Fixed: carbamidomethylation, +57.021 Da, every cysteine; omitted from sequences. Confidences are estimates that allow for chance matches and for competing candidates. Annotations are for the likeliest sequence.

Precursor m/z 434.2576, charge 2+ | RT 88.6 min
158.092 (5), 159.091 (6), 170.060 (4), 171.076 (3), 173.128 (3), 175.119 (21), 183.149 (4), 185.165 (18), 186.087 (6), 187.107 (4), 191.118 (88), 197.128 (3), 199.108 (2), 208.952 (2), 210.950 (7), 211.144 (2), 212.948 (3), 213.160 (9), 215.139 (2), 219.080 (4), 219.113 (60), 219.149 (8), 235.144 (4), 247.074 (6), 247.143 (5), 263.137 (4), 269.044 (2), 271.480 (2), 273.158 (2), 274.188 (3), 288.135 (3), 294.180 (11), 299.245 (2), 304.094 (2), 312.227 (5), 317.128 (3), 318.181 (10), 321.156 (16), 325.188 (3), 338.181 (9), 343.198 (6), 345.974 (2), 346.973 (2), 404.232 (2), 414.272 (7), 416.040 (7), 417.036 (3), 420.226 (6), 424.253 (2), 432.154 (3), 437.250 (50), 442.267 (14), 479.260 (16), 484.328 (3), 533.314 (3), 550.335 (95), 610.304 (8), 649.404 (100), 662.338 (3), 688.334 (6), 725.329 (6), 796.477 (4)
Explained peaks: y1-NH3 158.092, y1 175.119, internal VI-CO 185.165, a2 191.118, internal VI 213.160, b2 219.113, internal FV-CO 219.149, internal VY-CO 235.144, internal FV 247.143, internal VY 263.137, internal VIV 312.227, b3 318.181, y2-NH3 321.156, y2 338.181, y3-NH3 420.226, y3 437.250, y4 550.335, y5 649.404, y6 796.477
Possible identities:
#1 AFVIVYR	confident, 99%
Mods: none
Theoretical neutral mass: 866.5014 Da
Share of listed intensity explained: 73%
Cleavages seen: 6 of 6
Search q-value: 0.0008
From protein: Bacterio-opsin activator (aq_2056, O67839)
Residues: 49-55
Taxon: Aquifex aeolicus

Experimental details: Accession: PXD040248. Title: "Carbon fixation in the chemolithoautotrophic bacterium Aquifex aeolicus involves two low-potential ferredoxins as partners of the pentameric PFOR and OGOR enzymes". Origin (species): Aquifex aeolicus. Proteins were subjected to digestion with trypsin. Fragment spectra were generated by HCD and measured on Q Exactive.